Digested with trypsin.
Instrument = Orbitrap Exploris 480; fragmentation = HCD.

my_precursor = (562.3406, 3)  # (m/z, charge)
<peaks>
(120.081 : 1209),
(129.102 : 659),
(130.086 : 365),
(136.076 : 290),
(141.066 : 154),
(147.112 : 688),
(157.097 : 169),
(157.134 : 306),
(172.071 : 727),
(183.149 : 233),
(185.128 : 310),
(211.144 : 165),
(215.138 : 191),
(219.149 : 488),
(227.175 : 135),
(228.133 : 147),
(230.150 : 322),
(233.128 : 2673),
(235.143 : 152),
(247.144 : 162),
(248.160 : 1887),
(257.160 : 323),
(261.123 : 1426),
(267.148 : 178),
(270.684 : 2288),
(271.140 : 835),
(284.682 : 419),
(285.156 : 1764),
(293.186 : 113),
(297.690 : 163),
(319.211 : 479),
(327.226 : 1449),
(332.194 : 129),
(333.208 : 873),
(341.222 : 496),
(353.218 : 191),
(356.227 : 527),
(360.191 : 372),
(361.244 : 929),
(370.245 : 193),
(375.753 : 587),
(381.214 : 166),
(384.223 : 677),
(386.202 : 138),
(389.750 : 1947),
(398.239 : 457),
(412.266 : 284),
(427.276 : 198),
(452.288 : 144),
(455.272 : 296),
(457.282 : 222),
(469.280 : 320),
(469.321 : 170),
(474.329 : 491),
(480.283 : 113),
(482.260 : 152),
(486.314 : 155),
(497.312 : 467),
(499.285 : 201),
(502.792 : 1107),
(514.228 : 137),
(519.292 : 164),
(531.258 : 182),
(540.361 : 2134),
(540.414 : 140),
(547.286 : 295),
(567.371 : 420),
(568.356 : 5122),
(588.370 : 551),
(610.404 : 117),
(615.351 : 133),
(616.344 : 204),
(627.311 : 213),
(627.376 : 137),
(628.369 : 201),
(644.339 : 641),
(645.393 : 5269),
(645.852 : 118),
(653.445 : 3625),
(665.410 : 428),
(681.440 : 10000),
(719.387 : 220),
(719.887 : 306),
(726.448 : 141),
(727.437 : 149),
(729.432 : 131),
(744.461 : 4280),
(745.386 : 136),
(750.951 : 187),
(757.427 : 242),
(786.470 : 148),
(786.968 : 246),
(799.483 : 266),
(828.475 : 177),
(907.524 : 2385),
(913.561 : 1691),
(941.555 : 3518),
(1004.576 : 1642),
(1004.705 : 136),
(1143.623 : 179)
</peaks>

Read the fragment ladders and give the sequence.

The precursor at m/z 562.3406, charge 3+, has a neutral mass of 1684.000 Da.

y ladder as read from the C-terminus, with water plus a proton (19.018) as the base:
y1 147.112: +128.094 = K
y2 248.160: +101.048 = T
y3 361.244: +113.084 = L/I
y4 474.329: +113.085 = L/I
y5 588.370: +114.041 = N
y6 645.393: +57.023 = G
y7 744.461: +99.068 = V
y8 907.524: +163.063 = Y
y9 1004.576: +97.052 = P
Difference between MH+ and the last y ion: 680.43 = a gap of unknown composition

b ladder from the N-terminus, baseline proton = 1.007:
b2 185.128: +184.121 = a gap (could be A + L/I, in either order)
b4 412.266: +227.138 = a gap (could be A + R, or L/I + N, or Q + V, in either order)
b? 568.356: +156.090 = a gap (could be R, or G + V, in either order)
b? 681.440: +113.084 = L/I
b? 941.555: +260.115 = a gap (could be L/I + M(+15.99), or P + Y, in either order)

Together the steps give {184.121}{227.138}{156.090}LPYVGNLLTK, with each open stretch written as its mass. L stands for leucine or isoleucine, which have the same mass.

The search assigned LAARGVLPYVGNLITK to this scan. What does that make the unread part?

Gap 184.121 -> LA (184.121)
Gap 227.138 -> AR (227.138)
Gap 156.090 -> GV (156.090)
Its calculated mass is 1684.004 Da, and the precursor gives 1684.000.

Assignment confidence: very strong
Marked peaks:
ion	m/z
b7	681.44
y6	645.39
b6	568.36
y7	744.46
a7	653.45
b9	941.56
internal PY-CO	233.13
y8	907.52
a6	540.36
b8++	389.75
y2	248.16
internal GNL	285.16
a9	913.56
y9	1004.58
internal PY	261.12
y9++	502.79
y3	361.24
internal VGN	271.14
internal GN	172.07
y1	147.11
internal VGNL	384.22
y1-H2O	129.10
internal PYVGNL	644.34
y5	588.37
b7++	341.22
y4	474.33
internal GNLI	398.24
b6++	284.68
internal PYV	360.19
y1-NH3	130.09
y2-H2O	230.15
b2	185.13
a2	157.13
imm. Y	136.08
b4	412.27
y15++ isotope	786.97
internal LP-CO	183.15
y6-NH3	628.37
internal IT	215.14
y14++	750.95
internal PYVGN	531.26
internal GV	157.10
internal LP	211.14
y7-NH3	727.44
y15++	786.47
internal NL	228.13
y7-H2O	726.45
y6-H2O	627.38
internal LI	227.18